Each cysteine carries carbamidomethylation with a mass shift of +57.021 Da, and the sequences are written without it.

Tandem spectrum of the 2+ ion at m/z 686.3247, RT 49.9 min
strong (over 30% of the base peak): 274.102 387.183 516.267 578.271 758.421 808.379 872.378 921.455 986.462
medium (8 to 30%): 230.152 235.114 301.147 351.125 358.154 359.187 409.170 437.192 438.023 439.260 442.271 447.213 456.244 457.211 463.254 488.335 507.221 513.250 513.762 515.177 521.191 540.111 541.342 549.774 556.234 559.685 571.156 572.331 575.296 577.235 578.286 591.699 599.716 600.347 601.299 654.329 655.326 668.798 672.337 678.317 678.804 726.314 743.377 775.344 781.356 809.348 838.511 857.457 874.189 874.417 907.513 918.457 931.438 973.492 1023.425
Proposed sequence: SADLIFM(+15.99)DCKR 0.90
Calculated mass: 1370.6323 Da | Mass error: +1.9 ppm | Matched intensity: 34% | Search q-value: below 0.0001 | Protein's organism: Schizosaccharomyces pombe | Order taken from the database: S1-D3, F6-M7, D8-R11
Peak labels: {"872.378": "y6", "808.379": "y6-CH4SO", "274.102": "b3", "387.183": "b4", "578.271": "y4", "921.455": "y7-CH4SO", "549.774": "y8++"}

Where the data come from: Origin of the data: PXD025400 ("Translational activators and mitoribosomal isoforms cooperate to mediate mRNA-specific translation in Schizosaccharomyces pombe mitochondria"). Species: Schizosaccharomyces pombe 927. Conditions of this sample: material: mitochondria; extract: anti-cMyc immunoprecipitate. For digestion, trypsin was used. The instrument used was timsTOF Pro.